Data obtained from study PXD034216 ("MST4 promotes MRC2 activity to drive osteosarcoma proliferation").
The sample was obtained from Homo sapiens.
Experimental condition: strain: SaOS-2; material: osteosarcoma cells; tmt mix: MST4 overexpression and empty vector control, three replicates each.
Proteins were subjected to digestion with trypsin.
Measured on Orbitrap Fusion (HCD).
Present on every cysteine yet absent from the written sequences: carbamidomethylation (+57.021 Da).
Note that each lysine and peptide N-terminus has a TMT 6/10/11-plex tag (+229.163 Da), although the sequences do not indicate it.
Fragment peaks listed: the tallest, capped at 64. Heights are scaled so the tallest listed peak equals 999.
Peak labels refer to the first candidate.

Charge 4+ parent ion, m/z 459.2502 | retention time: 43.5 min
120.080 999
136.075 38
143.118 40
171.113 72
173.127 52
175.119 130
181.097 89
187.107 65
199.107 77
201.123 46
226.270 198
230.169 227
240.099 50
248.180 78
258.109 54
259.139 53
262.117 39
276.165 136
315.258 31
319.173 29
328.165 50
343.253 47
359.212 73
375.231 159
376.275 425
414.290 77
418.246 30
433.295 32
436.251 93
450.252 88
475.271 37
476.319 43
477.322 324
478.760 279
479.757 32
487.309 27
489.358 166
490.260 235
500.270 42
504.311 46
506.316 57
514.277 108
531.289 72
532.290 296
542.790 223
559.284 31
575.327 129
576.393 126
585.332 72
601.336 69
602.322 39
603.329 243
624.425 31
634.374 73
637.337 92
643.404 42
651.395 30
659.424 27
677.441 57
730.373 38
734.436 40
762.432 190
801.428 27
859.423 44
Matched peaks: 175.12 y1, 276.17 y2, 375.23 y3, 490.26 y4, 343.25 b1, 506.32 b2, 634.37 b3, 762.43 b4, 450.25 b5^2, 478.76 b6^2, 514.28 b7^2, 542.79 b8^2, 730.37 b11^2, 259.14 y2-17, 315.26 a1, 734.44 a4, 143.12 internal GL-28, 171.11 internal GL, 173.13 internal VT-28, 201.12 internal VT, 120.08 imm(F), 136.08 imm(Y), 230.17 intact tag
Candidate sequences: {"LYQQHGAGLFDVTR": 0.99}
PTMs: only the fixed ones; Formula: C80[13C]4H129N22[15N]O23; Calculated monoisotopic mass: 1832.9736 Da; Intensity explained: 48%; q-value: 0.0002; Source protein: Tripeptidyl-peptidase 1 (TPP1, O14773); Measured neutral mass: 1832.972 Da